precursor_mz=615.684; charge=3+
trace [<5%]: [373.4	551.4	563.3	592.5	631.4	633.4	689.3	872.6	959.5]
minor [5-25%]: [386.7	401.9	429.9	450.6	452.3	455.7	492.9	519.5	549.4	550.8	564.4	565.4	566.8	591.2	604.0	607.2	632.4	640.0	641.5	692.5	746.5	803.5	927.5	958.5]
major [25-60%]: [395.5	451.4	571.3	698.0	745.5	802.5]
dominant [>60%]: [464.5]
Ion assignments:
451.4 → y1 +K[+304.2071]
564.4 → y2 +L
692.5 → y3 +Q
395.5 → y4²⁺ +P
550.8 → y7²⁺ +GSS[+79.9663]
607.2 → y8²⁺ +L
632.4 → b3 +[+304.2071]-DLV
745.5 → b4 +L
802.5 → b5 +G
401.9 → b5²⁺
641.5 → b9²⁺
698.0 → b10²⁺ +L
429.9 → y5-H3PO4²⁺
958.5 → b7-H3PO4
592.5 → b9-H3PO4²⁺
452.3 → y1+i
565.4 → y2+i
633.4 → b3+i
746.5 → b4+i
803.5 → b5+i
959.5 → b7-H3PO4+i
Assignment: [+304.2071]-DLVLGSS[+79.9663]PQLK[+304.2071]
Assignment confidence: 95%
Lower-ranked matches: [+304.2071]-DLVLGS[+79.9663]SPQLK[+304.2071] [5%]
The fragments leave the site open.
Explained intensity: 59%
Bonds covered: 7 of 10
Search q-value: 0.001
Source protein: Ankyrin repeat domain-containing protein SOWAHC (Sowahc, Q8C0J6)
Organism: Mus musculus
Observed mass: 1844.030 Da
Residues whose order the peaks leave open: D1-V3, S6-S7

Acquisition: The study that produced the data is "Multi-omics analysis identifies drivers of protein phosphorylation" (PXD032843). The biological source of the sample is Mus musculus. Recorded for this sample: strain: Collaborative Cross strains (mixed in multiplex); material: kidney; treatment: fasted 6 hours; extract: Fe-NTA phosphopeptide enrichment; multiplexed samples: male and female mice of 58 Collaborative Cross strains plus pooled reference. Cleavage enzyme: trypsin. Peptide fragmentation: CID. Expect fragment mass errors of up to 0.5 m/z.